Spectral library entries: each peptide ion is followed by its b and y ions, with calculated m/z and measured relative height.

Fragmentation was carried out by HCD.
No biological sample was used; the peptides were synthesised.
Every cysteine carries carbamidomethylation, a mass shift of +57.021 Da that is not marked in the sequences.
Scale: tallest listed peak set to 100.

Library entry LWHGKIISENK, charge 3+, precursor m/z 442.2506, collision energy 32
513.2905 | 100 y9^2,
477.2303 | 89 y4,
261.1557 | 65 y2,
590.3144 | 50 y5,
888.5149 | 31 y8,
147.1128 | 23 y1,
437.2296 | 21 b3,
622.3460 | 19 b5,
703.3985 | 18 y6,
606.3302 | 16 y10^2,
300.1707 | 14 b2,
735.4301 | 14 b6,
390.1983 | 10 y3,
831.4935 | 9 y7,
368.2187 | 6 b6^2,
444.7611 | 5 y8^2,
494.2510 | 5 b4,
311.6766 | 4 b5^2,
295.6609 | 2 y5^2,
1025.5739 | 2 y9,
424.7607 | 2 b7^2,
589.8195 | 1 b10^2

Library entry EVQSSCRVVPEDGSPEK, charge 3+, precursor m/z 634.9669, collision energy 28
858.3840 | 100 y8,
837.8912 | 53 y15^2,
773.8619 | 48 y14^2,
429.6956 | 44 y8^2,
730.3459 | 12 y13^2,
373.2082 | 9 y3,
517.2617 | 9 y5,
229.1183 | 8 b2,
632.2886 | 8 y6,
473.7242 | 8 b8^2,
1045.5095 | 7 b9,
761.3312 | 6 y7,
946.4411 | 5 b8,
686.8299 | 5 y12^2,
957.4524 | 4 y9,
357.1768 | 4 b3,
523.2584 | 3 b9^2,
424.1900 | 2 b7^2,
479.2298 | 2 y9^2,
460.2402 | 2 y4,
147.1128 | 2 y1,
887.4254 | 2 y16^2,
606.8146 | 1 y11^2,
847.3727 | 1 b7,
444.2089 | 1 b4

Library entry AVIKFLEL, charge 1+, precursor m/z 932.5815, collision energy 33
559.3602 | 100 b5,
672.4443 | 49 b6,
649.3920 | 45 y5,
284.1969 | 31 b3,
171.1128 | 28 b2,
412.2918 | 26 b4,
801.4869 | 21 b7,
762.4760 | 13 y6

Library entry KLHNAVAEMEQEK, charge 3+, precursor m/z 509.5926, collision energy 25
864.3768 | 100 y7,
332.2005 | 66 b6^2,
664.2971 | 49 y5,
282.6663 | 46 b5^2,
793.3397 | 41 y6,
367.7190 | 38 b7^2,
564.3253 | 35 b5,
432.2403 | 26 b8^2,
533.2566 | 23 y4,
663.3937 | 17 b6,
734.4308 | 10 b7,
963.4452 | 10 y8,
863.4734 | 9 b8,
147.1128 | 9 y1,
432.6920 | 8 y7^2,
332.6522 | 8 y5^2,
404.2140 | 7 y3,
497.7606 | 7 b9^2,
482.2262 | 5 y8^2,
247.1477 | 5 b4^2,
379.2452 | 5 b3,
276.1554 | 5 y2,
562.2819 | 4 b10^2,
690.8325 | 4 b12^2,
643.2957 | 3 y11^2,
397.1735 | 3 y6^2,
699.8377 | 3 y12^2,
493.2881 | 3 b4,
626.3112 | 2 b11^2,
242.1863 | 2 b2,
1034.4823 | 1 y9

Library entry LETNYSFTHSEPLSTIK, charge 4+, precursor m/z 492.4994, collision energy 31
243.1339 | 100 b2,
658.4134 | 57 y6,
506.2771 | 56 y9^2,
147.1128 | 53 y1,
673.8512 | 52 y12^2,
630.3351 | 50 y11^2,
458.2245 | 44 b4,
448.2766 | 40 y4,
874.4880 | 36 y8,
556.8010 | 35 y10^2,
260.1969 | 34 y2,
329.7103 | 27 y6^2,
344.1816 | 20 b3,
787.4560 | 11 y7,
561.3607 | 11 y5,
755.3828 | 11 y13^2,
1011.5469 | 9 y9,
812.4043 | 5 y14^2,
1112.5946 | 4 y10,
708.3199 | 4 b6,
1309.5696 | 4 b11,
854.3967 | 4 b15^2,
361.2445 | 3 y3

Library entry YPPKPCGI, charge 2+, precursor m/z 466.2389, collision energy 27
671.3545 | 100 y6,
384.7073 | 80 y7^2,
446.2068 | 41 y4,
261.1234 | 19 b2,
768.4073 | 16 y7,
336.1809 | 8 y6^2,
574.3018 | 4 y5,
132.1019 | 2 y1,
189.1234 | 2 y2,
349.1540 | 2 y3,
400.6916 | 1 b7^2